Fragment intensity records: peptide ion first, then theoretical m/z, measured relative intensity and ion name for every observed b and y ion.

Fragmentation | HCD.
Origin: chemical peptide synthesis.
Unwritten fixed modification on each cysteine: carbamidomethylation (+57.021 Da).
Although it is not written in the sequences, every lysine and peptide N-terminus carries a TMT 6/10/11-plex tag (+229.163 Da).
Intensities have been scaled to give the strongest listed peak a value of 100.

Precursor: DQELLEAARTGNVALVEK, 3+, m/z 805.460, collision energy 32
1. [345.20:57] [b(1)]
2. [376.28:100] [y(1)]
3. [505.32:71] [y(2)]
4. [602.30:43] [b(3)]
5. [604.39:43] [y(3)]
6. [628.35:29] [b(9)++]
7. [715.38:14] [b(4)]
8. [717.47:29] [y(4)]
9. [729.44:86] [y(12)++]
10. [764.40:29] [b(12)++]
11. [813.94:29] [b(13)++]
12. [828.47:29] [b(5)]
13. [849.45:29] [b(14)++]
14. [850.50:29] [y(14)++]
15. [906.00:29] [b(15)++]
16. [907.04:29] [y(15)++]
17. [955.53:14] [b(16)++]
18. [957.51:43] [b(6)]
19. [1020.05:29] [b(17)++]
20. [1035.59:29] [y(17)++]
21. [1159.69:14] [y(9)]

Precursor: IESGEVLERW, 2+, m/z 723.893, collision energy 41
1. [205.10:18] [y(1)]
2. [343.25:26] [b(1)]
3. [361.20:30] [y(2)]
4. [472.30:28] [b(2)]
5. [490.24:5] [y(3)]
6. [559.33:12] [b(3)]
7. [603.32:4] [y(4)]
8. [616.35:21] [b(4)]
9. [621.85:5] [b(9)++]
10. [702.39:16] [y(5)]
11. [745.39:100] [b(5)]
12. [831.44:8] [y(6)]
13. [844.46:45] [b(6)]
14. [888.46:5] [y(7)]
15. [957.55:13] [b(7)]
16. [975.49:18] [y(8)]
17. [1086.59:15] [b(8)]

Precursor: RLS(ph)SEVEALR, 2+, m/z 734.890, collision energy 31
1. [175.12:100] [y(1)]
2. [288.20:7] [y(2)]
3. [359.24:57] [y(3)]
4. [386.27:50] [b(1)]
5. [441.72:3] [b(5)++]
6. [488.28:7] [y(4)]
7. [491.25:2] [b(6)++]
8. [499.36:11] [b(2)]
9. [555.77:7] [b(7)++]
10. [587.35:29] [y(5)]
11. [591.29:9] [b(8)++]
12. [647.83:2] [b(9)++]
13. [716.39:6] [y(6)]
14. [803.43:25] [y(7)]
15. [882.43:5] [b(5)]
16. [1110.54:2] [b(7)]

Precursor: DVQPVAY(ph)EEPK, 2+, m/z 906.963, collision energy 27
1. [345.20:23] [b(1)]
2. [376.28:6] [y(1)]
3. [444.27:37] [b(2)]
4. [473.33:82] [y(2)]
5. [572.32:100] [b(3)]
6. [602.37:14] [y(3)]
7. [621.30:7] [y(8)++]
8. [669.38:3] [b(4)]
9. [685.33:2] [y(9)++]
10. [731.41:6] [y(4)]
11. [768.45:22] [b(5)]
12. [839.48:13] [b(6)]
13. [974.44:9] [y(5)]
14. [1045.48:19] [y(6)]
15. [1082.51:4] [b(7)]
16. [1144.55:2] [y(7)]
17. [1211.55:7] [b(8)]
18. [1241.60:56] [y(8)]
19. [1340.60:31] [b(9)]
20. [1369.66:2] [y(9)]
21. [1468.73:8] [y(10)]

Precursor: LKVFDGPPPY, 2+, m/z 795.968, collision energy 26
1. [279.13:5] [y(2)]
2. [343.25:2] [b(1)]
3. [376.19:45] [y(3)]
4. [473.24:22] [y(4)]
5. [530.26:30] [y(5)]
6. [531.34:68] [b(5)++]
7. [559.85:25] [b(6)++]
8. [608.38:100] [b(7)++]
9. [645.29:2] [y(6)]
10. [656.91:37] [b(8)++]
11. [700.51:6] [b(2)]
12. [705.43:35] [b(9)++]
13. [792.36:2] [y(7)]
14. [799.58:6] [b(3)]
15. [891.42:1] [y(8)]
16. [946.65:8] [b(4)]
17. [1061.68:65] [b(5)]
18. [1118.70:32] [b(6)]
19. [1215.75:22] [b(7)]
20. [1248.68:2] [y(9)]